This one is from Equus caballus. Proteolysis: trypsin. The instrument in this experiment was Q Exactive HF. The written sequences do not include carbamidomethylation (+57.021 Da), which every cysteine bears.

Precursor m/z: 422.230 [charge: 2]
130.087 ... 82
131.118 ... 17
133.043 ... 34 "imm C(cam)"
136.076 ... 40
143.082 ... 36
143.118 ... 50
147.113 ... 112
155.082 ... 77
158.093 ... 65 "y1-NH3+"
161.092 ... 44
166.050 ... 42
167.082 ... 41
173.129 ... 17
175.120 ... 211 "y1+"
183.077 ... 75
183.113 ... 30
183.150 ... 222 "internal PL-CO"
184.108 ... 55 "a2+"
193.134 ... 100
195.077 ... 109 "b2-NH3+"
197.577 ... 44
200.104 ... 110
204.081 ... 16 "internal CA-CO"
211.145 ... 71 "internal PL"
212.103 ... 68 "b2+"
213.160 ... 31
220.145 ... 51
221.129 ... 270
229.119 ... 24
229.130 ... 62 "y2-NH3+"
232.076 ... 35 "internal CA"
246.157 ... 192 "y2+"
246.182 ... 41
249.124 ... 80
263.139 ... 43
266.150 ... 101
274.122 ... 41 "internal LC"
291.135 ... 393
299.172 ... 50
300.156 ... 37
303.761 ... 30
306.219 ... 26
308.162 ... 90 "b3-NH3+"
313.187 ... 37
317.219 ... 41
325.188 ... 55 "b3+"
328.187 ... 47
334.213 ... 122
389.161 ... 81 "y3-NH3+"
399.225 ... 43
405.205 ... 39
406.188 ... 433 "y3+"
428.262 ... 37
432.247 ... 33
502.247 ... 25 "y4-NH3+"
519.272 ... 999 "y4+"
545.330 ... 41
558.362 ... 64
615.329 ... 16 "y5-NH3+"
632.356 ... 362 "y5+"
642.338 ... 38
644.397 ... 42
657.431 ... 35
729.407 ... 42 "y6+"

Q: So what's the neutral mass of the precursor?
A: It is 842.445 Da, since (m/z − 1.00728) × 2 gives that value.

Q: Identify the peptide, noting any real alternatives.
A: NPLLCAR 0.99
Probable co-eluting peptide: AQVLDAVK/2 at m/z 422.25, with y1+ 147.113, b2+ 200.104, y2+ 246.182, b3+ 299.172, y3+ 317.219, y4+ 432.247, y5+ 545.330, y6+ 644.397